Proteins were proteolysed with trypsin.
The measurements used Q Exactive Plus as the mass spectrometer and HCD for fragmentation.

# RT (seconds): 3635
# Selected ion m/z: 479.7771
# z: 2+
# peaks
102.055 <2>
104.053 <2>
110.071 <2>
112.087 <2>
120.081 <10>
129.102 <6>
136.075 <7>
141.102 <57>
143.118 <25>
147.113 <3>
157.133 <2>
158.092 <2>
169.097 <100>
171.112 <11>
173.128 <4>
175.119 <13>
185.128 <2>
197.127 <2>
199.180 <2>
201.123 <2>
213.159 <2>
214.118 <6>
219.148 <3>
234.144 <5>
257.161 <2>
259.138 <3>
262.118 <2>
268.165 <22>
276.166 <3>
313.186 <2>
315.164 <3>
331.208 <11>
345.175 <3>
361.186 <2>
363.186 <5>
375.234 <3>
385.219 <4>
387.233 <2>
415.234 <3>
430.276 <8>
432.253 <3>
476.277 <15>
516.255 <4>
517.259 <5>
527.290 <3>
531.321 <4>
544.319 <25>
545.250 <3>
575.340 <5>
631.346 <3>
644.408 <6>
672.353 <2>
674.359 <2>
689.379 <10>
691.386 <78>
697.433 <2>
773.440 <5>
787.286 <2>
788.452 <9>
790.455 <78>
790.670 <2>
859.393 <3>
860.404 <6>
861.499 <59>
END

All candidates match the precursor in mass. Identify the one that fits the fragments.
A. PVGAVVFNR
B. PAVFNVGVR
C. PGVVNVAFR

Candidate B.

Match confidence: high, 99%
Fragment assignments: Imm-R-NH3 at 112.087, Imm-F at 120.081, a2 at 141.102, AV-CO internal at 143.118, y1-NH3 at 158.092, b2 at 169.097, AV internal at 171.112, y1 at 175.119, NV internal at 214.118, y2-NH3 at 257.161, FN internal at 262.118, b3 at 268.165, y3 at 331.208, VFN internal at 361.186, b4 at 415.234, y4 at 430.276, y5-NH3 at 527.290, y5 at 544.319, y6-NH3 at 674.359, y6 at 691.386, y7 at 790.455, y8 at 861.499